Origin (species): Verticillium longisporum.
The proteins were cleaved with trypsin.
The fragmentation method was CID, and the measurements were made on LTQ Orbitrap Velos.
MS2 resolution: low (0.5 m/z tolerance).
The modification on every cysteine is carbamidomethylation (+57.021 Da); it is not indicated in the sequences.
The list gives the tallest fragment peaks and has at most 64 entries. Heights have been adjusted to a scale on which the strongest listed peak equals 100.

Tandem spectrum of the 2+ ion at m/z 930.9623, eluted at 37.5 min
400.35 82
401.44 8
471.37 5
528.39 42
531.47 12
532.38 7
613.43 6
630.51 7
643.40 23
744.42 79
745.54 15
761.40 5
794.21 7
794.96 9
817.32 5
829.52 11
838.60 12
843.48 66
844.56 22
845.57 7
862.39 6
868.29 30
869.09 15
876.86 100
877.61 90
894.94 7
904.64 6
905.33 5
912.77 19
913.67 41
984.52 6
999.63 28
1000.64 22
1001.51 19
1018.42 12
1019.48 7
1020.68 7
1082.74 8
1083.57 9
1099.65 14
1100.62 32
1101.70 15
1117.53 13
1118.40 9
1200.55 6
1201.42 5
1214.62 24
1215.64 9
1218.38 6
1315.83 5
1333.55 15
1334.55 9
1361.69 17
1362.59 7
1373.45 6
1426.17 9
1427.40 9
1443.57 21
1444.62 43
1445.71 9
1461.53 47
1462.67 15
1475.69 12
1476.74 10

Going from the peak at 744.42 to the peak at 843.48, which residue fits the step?
The gap is 99.06, which matches valine (V), residue mass 99.07.

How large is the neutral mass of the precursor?
A neutral mass of 1859.910 Da follows from (m/z − 1.00728) × 2.

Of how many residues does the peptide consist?
Length: 19 residues.

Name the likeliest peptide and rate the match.
* ANSLNFNTGVVTDGAPAGR, 99%

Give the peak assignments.
400.35 = y(4); 744.42 = y(8); 843.48 = y(9); 528.39 = y(6); 1100.62 = y(12); 999.63 = y(11); 1214.62 = y(13); 643.40 = y(7); 844.56 = y(9) isotope; 1000.64 = y(11) isotope; 1361.69 = y(14); 1333.55 = b(13); 1101.70 = y(12) isotope; 745.54 = y(8) isotope; 1099.65 = b(11)-H2O; 1117.53 = b(11); 1475.69 = y(15); 1018.42 = b(10); 838.60 = y(17)²⁺; 829.52 = y(17)-H2O²⁺; 1476.74 = y(15) isotope; 1083.57 = y(12)-NH3; 1215.64 = y(13) isotope; 1118.40 = b(11) isotope; 794.96 = y(16)²⁺; 1334.55 = b(13) isotope; 401.44 = y(4) isotope; 1082.74 = y(12)-H2O; 1019.48 = b(10) isotope; 1362.59 = y(14) isotope; 862.39 = b(8); 1200.55 = b(12)-H2O; 761.40 = b(7); 1201.42 = b(12)-H2O isotope; 471.37 = y(5)

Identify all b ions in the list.
b7, b8, b10, b11 and b13.